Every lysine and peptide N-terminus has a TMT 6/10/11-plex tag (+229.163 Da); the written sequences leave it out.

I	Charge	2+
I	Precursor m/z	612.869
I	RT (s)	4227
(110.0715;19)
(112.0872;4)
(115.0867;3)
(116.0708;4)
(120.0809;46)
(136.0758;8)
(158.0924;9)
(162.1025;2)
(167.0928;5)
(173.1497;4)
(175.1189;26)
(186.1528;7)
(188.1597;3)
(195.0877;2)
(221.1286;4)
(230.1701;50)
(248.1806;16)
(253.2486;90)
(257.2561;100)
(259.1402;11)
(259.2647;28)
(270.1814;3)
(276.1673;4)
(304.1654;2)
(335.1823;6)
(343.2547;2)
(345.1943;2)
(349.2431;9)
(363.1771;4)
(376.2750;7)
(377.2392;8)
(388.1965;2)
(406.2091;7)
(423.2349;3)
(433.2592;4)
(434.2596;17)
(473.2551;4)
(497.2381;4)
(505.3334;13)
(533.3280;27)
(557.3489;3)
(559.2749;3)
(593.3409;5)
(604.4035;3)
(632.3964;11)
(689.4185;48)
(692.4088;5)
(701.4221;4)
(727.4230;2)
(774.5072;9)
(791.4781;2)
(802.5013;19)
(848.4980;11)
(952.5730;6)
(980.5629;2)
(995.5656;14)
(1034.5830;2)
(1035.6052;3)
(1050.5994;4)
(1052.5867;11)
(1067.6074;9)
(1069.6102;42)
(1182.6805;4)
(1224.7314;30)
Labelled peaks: 175.12 y1, 276.17 y2, 423.23 y3, 593.34 y5, 692.41 y6, 791.48 y7, 848.50 y8, 377.24 b1, 434.26 b2, 533.33 b3, 632.40 b4, 689.42 b5, 802.50 b6, 158.09 y1-17, 259.14 y2-17, 406.21 y3-17, 349.24 a1, 505.33 a3, 604.40 a4, 774.51 a6, 1224.73 parent, 270.18 int VGL, 112.09 immonium R-17, 120.08 immonium F, 230.17 whole tag
Assignment: FGVVGLFTR
Certainty: 0.99
Modifications: only the fixed ones | Matched intensity: 46% | Bonds covered: 8 of 8 | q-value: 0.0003 | Source protein: Mitochondrial phosphate carrier protein 3 (KIW84_033143, A0A9D5AZK3) | Observed mass: 1223.723 Da | Order not fixed by the main ion series: none

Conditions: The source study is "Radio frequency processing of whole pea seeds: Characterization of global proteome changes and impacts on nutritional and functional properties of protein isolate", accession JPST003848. Taxon: Lathyrus oleraceus subsp. oleraceus. Sample details: material: seed protein isolate. The proteins had been digested by trypsin. What were the spectra measured on? Q Exactive.